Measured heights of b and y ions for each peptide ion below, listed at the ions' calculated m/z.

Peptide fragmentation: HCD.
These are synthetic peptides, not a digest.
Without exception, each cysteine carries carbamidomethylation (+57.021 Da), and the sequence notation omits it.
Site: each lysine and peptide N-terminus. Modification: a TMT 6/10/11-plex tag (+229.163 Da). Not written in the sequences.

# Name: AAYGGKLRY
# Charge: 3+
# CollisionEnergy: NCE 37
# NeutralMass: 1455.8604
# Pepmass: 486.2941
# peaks
182.08 (20%) (y1)
301.21 (21%) (b1)
338.18 (7%) (y2)
372.24 (44%) (b2)
461.79 (5%) (y6++)
503.81 (100%) (b6++)
535.31 (19%) (b3)
543.32 (12%) (y7++)
560.35 (48%) (b7++)
578.84 (28%) (y8++)
592.33 (9%) (b4)
649.35 (7%) (b5)
922.57 (15%) (y6)
1085.63 (7%) (y7)
1156.67 (7%) (y8)

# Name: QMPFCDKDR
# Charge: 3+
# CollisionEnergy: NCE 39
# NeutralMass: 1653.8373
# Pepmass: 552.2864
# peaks
120.08 (5%) (immonium F)
175.12 (100%) (y1)
290.15 (5%) (y2)
324.21 (53%) (y3++)
358.23 (99%) (b1)
381.72 (8%) (y4++)
461.73 (3%) (y5++)
489.27 (89%) (b2)
535.27 (3%) (y6++)
583.79 (43%) (y7++)
586.32 (2%) (b3)
647.40 (8%) (y3)
649.32 (27%) (y8++)
683.36 (3%) (b7++)
733.39 (13%) (b4)
740.87 (41%) (b8++)
762.43 (3%) (y4)
922.46 (2%) (y5)
1008.45 (12%) (b6)
1069.53 (2%) (y6)
1166.58 (13%) (y7)
1297.62 (4%) (y8)

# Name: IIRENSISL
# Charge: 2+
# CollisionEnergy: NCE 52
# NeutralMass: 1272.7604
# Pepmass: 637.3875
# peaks
132.10 (25%) (y1)
219.13 (17%) (y2)
343.25 (100%) (b1)
371.24 (5%) (b4++)
428.27 (5%) (b5++)
456.34 (38%) (b2)
471.78 (1%) (b6++)
612.44 (1%) (b3)
818.44 (2%) (y7)
855.52 (2%) (b5)
931.52 (1%) (y8)

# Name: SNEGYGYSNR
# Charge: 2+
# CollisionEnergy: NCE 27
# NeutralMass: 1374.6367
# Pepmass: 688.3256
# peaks
175.12 (79%) (y1)
289.16 (14%) (y2)
317.20 (56%) (b1)
376.19 (15%) (y3)
431.25 (26%) (b2)
560.29 (100%) (b3)
596.28 (15%) (y5)
617.31 (30%) (b4)
780.37 (41%) (b5)
816.36 (89%) (y7)
837.39 (61%) (b6)
1000.46 (45%) (b7)
1059.45 (26%) (y9)
1087.49 (23%) (b8)
1201.53 (29%) (b9)

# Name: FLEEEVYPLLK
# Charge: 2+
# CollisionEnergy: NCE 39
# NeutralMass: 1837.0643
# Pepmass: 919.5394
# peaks
376.28 (80%) (y1)
377.24 (66%) (b1)
489.36 (42%) (y2)
490.32 (29%) (b2)
602.44 (6%) (y3)
619.37 (38%) (b3)
699.50 (100%) (y4)
748.41 (33%) (b4)
862.56 (34%) (y5)
877.45 (76%) (b5)
961.63 (7%) (y6)
976.52 (47%) (b6)
1090.67 (4%) (y7)
1139.58 (22%) (b7)
1219.71 (3%) (y8)
1236.64 (1%) (b8)
1348.76 (3%) (y9)
1461.84 (2%) (y10)

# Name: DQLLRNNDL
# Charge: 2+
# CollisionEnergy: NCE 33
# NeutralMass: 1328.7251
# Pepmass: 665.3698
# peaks
247.13 (2%) (y2)
345.20 (21%) (b1)
361.17 (1%) (y3)
428.27 (8%) (b5++)
473.26 (5%) (b2)
485.29 (3%) (b6++)
542.31 (7%) (b7++)
586.34 (11%) (b3)
599.82 (100%) (b8++)
631.32 (3%) (y5)
699.42 (13%) (b4)
744.40 (3%) (y6)
857.48 (3%) (y7)
985.54 (12%) (y8)

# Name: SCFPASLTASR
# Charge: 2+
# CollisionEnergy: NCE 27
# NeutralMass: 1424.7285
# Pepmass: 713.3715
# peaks
175.12 (85%) (y1)
262.15 (9%) (y2)
317.20 (64%) (b1)
333.19 (12%) (y3)
434.24 (15%) (y4)
477.23 (55%) (b2)
624.30 (100%) (b3)
634.35 (10%) (y6)
792.39 (27%) (b5)
802.44 (92%) (y8)
879.42 (28%) (b6)
949.51 (29%) (y9)
992.51 (22%) (b7)
1093.55 (13%) (b8)
1109.54 (24%) (y10)
1164.59 (12%) (b9)
1251.62 (10%) (b10)

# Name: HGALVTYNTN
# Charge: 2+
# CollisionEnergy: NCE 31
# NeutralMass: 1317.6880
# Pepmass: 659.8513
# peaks
133.06 (19%) (y1)
234.11 (37%) (y2)
348.15 (6%) (y3)
354.22 (12%) (b5++)
367.23 (14%) (b1)
404.75 (34%) (b6++)
424.25 (6%) (b2)
495.29 (36%) (b3)
543.30 (13%) (b8++)
608.37 (90%) (b4)
707.44 (100%) (b5)
808.49 (64%) (b6)
971.55 (24%) (b7)
1085.59 (22%) (b8)

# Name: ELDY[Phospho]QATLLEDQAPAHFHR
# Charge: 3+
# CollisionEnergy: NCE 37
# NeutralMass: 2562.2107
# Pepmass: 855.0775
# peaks
175.12 (53%) (y1)
298.66 (19%) (y4++)
312.18 (18%) (y2)
359.21 (31%) (b1)
382.70 (23%) (y6++)
459.25 (25%) (y3)
587.32 (100%) (b3)
596.31 (21%) (y4)
667.34 (11%) (y5)
764.40 (99%) (y6)
830.35 (44%) (b4)
835.43 (37%) (y7)
958.41 (35%) (b5)
963.49 (32%) (y8)
1029.45 (38%) (b6)
1130.50 (19%) (b7)
1207.56 (36%) (y10)
1243.58 (9%) (b8)
1320.64 (19%) (y11)
1534.78 (8%) (y13)